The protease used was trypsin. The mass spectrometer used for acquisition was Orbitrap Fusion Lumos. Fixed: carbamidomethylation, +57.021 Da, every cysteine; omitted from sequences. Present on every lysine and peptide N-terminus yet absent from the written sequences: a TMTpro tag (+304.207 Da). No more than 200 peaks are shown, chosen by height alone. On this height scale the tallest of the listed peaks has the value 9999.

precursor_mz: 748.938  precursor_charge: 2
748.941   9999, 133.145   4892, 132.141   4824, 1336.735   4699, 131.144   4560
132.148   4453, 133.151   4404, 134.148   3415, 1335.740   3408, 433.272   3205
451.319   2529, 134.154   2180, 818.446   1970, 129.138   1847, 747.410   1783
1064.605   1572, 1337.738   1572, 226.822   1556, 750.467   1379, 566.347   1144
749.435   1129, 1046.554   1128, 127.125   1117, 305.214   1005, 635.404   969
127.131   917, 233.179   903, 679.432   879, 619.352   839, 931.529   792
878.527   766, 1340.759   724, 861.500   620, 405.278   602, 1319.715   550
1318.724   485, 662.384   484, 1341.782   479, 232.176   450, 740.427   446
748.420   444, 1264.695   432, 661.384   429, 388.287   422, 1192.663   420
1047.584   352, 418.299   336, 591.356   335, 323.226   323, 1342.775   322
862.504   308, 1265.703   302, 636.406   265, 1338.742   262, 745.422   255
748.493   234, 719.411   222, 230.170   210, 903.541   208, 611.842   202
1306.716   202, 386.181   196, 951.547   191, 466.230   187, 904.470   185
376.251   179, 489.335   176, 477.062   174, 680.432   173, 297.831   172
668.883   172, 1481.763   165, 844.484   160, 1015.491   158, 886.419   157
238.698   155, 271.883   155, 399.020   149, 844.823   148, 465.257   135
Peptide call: QWQAIDK
Reliability: 98%
PTMs: only the fixed ones | Chemical formula: C56[13C]14H111N13[15N]4O18 | Monoisotopic mass: 1495.8644 Da | Matched intensity: 69% | Backbone bonds with an ion: 5 of 6 | Precursor neutral mass: 1495.861 Da
Fragment matches:
- 127.125: reporter
- 127.131: reporter
- 129.138: reporter
- 131.144: reporter
- 132.141: reporter
- 132.148: reporter
- 133.145: reporter
- 133.151: reporter
- 134.148: reporter
- 134.154: reporter
- 305.214: whole tag
- 386.181: internal WQA
- 405.278: a1
- 433.272: b1
- 451.319: y1
- 566.347: y2
- 591.356: a2
- 619.352: b2
- 679.432: y3
- 680.432: y3 isotope
- 719.411: a3
- 740.427: p-NH3++
- 748.941: p++
- 818.446: b4
- 861.500: y5-NH3
- 862.504: y5-NH3 isotope
- 878.527: y5
- 903.541: a5
- 931.529: b5
- 1046.554: b6
- 1047.584: y6-NH3
- 1064.605: y6
Likely also present: LQDSLPSK (2+), giving y3 635.404, b3 661.384, b4 748.420, y4 748.493